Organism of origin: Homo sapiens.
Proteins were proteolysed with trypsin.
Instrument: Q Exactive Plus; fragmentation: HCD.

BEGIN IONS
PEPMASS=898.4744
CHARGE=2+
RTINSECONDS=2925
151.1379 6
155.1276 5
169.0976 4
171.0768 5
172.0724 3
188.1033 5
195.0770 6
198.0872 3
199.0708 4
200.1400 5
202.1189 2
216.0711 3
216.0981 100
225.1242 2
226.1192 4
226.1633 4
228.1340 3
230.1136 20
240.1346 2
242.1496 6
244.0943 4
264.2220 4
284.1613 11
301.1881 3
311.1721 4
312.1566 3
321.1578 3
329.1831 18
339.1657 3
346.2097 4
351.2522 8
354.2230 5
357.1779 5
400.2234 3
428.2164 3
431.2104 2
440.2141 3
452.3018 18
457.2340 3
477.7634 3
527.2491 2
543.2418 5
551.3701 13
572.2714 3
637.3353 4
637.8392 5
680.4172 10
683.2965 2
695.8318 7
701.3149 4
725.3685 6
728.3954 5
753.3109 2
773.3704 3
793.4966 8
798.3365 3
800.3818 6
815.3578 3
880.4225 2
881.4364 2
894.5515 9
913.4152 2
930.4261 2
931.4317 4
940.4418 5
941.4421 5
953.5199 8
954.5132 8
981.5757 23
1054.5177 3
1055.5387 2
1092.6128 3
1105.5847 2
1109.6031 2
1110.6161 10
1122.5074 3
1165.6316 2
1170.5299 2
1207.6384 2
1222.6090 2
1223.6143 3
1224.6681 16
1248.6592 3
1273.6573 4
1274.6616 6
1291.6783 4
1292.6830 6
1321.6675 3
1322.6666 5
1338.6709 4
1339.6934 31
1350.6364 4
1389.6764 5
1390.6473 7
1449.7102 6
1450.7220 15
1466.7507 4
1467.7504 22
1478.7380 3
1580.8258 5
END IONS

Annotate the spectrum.
151.14,y1 +K[+4.0251]
264.22,y2 +L
351.25,y3 +S
452.30,y4 +T
551.37,y5 +V
680.42,y6 +E
793.50,y7 +L
894.55,y8 +T
981.58,y9 +S
1110.62,y10 +E
1224.67,y11 +N
1339.69,y12 +D
1467.75,y13 +Q
1580.83,y14 +I
216.10,b2 +TN
329.18,b3 +I
457.23,b4 +Q
572.27,b5 +D
815.36,b7 +NE
1092.61,y10-H2O
1207.64,y11-NH3
1321.67,y12-H2O
1322.67,y12-NH3
1449.71,y13-H2O
1450.72,y13-NH3
725.37,y13-H2O(2+)
198.09,b2-H2O
199.07,b2-NH3
311.17,b3-H2O
312.16,b3-NH3
440.21,b4-NH3
798.34,b7-NH3
188.10,a2
301.19,a3
200.14,int. NI-CO
228.13,int. NI
242.15,int. IQ
244.09,int. QD
357.18,int. IQD
431.21,int. ESTL

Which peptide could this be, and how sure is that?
{"TNIQDNESTLEVTSLK[+4.0251]": "strong, 90%"}